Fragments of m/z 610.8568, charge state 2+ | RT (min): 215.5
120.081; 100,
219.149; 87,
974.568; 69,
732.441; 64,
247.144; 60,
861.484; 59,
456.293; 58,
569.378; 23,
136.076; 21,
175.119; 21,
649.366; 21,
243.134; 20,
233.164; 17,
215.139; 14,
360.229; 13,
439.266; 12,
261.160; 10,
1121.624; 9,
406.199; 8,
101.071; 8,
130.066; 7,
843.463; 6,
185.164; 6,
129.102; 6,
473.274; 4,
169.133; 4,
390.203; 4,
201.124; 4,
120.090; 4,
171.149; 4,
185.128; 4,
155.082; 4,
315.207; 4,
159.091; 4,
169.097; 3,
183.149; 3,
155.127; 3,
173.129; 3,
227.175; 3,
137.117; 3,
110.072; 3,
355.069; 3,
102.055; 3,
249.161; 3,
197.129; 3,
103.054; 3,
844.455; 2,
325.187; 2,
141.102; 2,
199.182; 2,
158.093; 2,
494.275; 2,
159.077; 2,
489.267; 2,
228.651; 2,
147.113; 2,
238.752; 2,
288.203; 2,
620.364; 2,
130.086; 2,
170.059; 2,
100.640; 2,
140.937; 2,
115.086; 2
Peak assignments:
| m/z | ion |
|---|---|
| 175.119 | y1 |
| 288.203 | y2 |
| 456.293 | y4 |
| 569.378 | y5 |
| 732.441 | y6 |
| 861.484 | y7 |
| 974.568 | y8 |
| 247.144 | b2 |
| 360.229 | b3 |
| 489.267 | b4 |
| 158.093 | y1-17 |
| 439.266 | y4-17 |
| 844.455 | b7-18 |
| 219.149 | a2 |
| 141.102 | int(PA-28) |
| 169.097 | int(PA) |
| 185.128 | int(AI) |
| 215.139 | int(LQ[+0.9840]-28) |
| 233.164 | int(FL-28) |
| 243.134 | int(LQ[+0.9840]) |
| 261.160 | int(FL) |
| 390.203 | int(FLQ[+0.9840]) |
| 406.199 | int(LQ[+0.9840]Y) |
| 120.081 | immonium F |
| 136.076 | immonium Y |
Match: VFLQ[+0.9840]YLPAIR (99%)
PTMs: deamidation on Q4 | Theoretical neutral mass: 1219.6965 Da | Matched intensity: 82% | Backbone bonds with an ion: 7 of 9 | Source protein: Guanine nucleotide-binding protein subunit alpha-13 (GNA13, Q14344) | Location: 141-150 | Protein's organism: Homo sapiens | Neutral mass: 1219.699 Da | Residues the ladder does not order: V1-F2, P7-A8

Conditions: The sample material stems from Homo sapiens. Conditions of this sample: material: formalin-fixed paraffin-embedded tumor tissue; clinical group: diffuse large B-cell lymphoma; mixed: patient tumor and super-SILAC cell line standard; extract: tryptic peptides, strong anion exchange fractionation. Proteins were proteolysed with trypsin. Acquired with HCD fragmentation.